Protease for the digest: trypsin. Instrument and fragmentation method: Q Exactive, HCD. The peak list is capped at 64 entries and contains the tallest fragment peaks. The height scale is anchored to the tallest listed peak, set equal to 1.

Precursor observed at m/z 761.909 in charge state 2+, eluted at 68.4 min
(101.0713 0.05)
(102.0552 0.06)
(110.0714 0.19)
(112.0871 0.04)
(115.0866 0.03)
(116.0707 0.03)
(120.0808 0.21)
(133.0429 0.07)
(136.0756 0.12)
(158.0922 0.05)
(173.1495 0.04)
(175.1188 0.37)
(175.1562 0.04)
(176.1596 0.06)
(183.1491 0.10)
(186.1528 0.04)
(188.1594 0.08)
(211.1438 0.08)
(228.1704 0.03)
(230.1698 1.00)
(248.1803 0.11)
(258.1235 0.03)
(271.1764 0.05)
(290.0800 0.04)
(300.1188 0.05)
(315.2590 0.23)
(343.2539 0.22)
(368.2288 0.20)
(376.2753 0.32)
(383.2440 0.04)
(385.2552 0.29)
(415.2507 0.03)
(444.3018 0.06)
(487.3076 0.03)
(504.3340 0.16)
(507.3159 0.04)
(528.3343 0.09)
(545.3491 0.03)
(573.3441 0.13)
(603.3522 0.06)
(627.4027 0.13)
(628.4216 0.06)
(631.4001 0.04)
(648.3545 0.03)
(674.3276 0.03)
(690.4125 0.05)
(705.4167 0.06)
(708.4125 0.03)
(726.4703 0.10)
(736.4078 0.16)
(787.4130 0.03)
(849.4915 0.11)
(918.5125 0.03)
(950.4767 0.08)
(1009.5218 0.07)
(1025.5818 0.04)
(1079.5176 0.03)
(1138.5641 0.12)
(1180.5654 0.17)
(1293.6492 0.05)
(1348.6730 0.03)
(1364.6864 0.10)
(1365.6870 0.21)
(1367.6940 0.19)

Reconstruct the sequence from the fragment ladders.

Charge 2+ and m/z 761.909 put the neutral mass of the precursor at 1521.803 Da.

With water plus a proton (19.018) as the starting point, the y ladder from the C-terminus reads:
y1 175.1188: +156.1010 = R
y3 385.2552: +210.1364 = perhaps L/I + P (order unknown)
y5 674.3276: +289.0724 = perhaps C(+57.02) + E (order unknown)
y6 787.4130: +113.0854 = L/I
y7 950.4767: +163.0637 = Y
y8 1079.5176: +129.0409 = E
y9 1180.5654: +101.0478 = T
Intact peptide (MH+) less the final y ion: 342.25 = L/I with the terminal +229.16

Start at 1.007 (a proton) and follow the b series from the N-terminus:
b1 343.2539: +342.2466 = L/I with the terminal +229.16
b2 444.3018: +101.0479 = T
b3 573.3441: +129.0423 = E
b4 736.4078: +163.0637 = Y
b5 849.4915: +113.0837 = L/I
b6 1009.5218: +160.0303 = C(+57.02)
b7 1138.5641: +129.0423 = E
From the final b ion to the whole peptide (MH+ minus water): 366.24 = an unresolved gap

These singly charged ions give only part of the sequence: (tmt)-LTEYLC(cam)E{210.1364}R. L = Leu or Ile.

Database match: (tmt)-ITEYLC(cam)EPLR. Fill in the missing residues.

210.1364 = PL (calculated 210.137)
Its calculated mass is 1521.806 Da, and the precursor gives 1521.803.

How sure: firm, 99%
Assignments:
102.0552: imm E
112.0871: imm R-NH3
133.0429: imm C(cam)
136.0756: imm Y
158.0922: y1-NH3
175.1188: y1
230.1698: whole tag
271.1764: y2-NH3
315.2590: a1
343.2539: b1
368.2288: y3-NH3
385.2552: y3
444.3018: b2
545.3491: a3
573.3441: b3
674.3276: y5
708.4125: a4
736.4078: b4
787.4130: y6
849.4915: b5
950.4767: y7
1009.5218: b6
1079.5176: y8
1138.5641: b7
1180.5654: y9